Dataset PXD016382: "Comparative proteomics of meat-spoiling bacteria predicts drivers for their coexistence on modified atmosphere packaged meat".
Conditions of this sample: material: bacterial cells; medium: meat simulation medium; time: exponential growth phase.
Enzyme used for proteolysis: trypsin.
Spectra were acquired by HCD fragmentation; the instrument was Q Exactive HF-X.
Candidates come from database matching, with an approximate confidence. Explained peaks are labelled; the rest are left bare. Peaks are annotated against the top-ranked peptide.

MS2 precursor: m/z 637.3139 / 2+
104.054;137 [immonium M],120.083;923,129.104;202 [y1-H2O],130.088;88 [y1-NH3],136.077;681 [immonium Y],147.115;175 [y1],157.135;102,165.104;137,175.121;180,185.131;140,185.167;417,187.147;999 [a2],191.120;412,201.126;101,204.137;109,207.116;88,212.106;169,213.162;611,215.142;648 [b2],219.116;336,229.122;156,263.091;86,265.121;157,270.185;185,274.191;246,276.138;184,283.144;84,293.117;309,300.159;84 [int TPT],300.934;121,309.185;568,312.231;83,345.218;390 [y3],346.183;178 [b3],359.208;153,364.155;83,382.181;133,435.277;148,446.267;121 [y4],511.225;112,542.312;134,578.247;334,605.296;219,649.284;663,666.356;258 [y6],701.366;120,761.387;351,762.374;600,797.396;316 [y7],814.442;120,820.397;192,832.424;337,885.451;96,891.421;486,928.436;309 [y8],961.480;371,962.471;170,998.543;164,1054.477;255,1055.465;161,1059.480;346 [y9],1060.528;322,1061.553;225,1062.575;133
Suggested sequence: TLMMMGYTPTK
Estimated probability: 99%
Runners-up: none
PTMs: none
Explained intensity: 29%
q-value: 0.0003
Order not fixed by the main ion series: T1-L2, G6-Y7, P9-T10
Likely co-fragmented peptide: VLVEAGVSEDVR, charge 2, m/z 636.85; its peaks: y1 175.121, b2 213.162, y2 274.191, b3 312.231, y5 605.296, y7 761.387, y8 832.424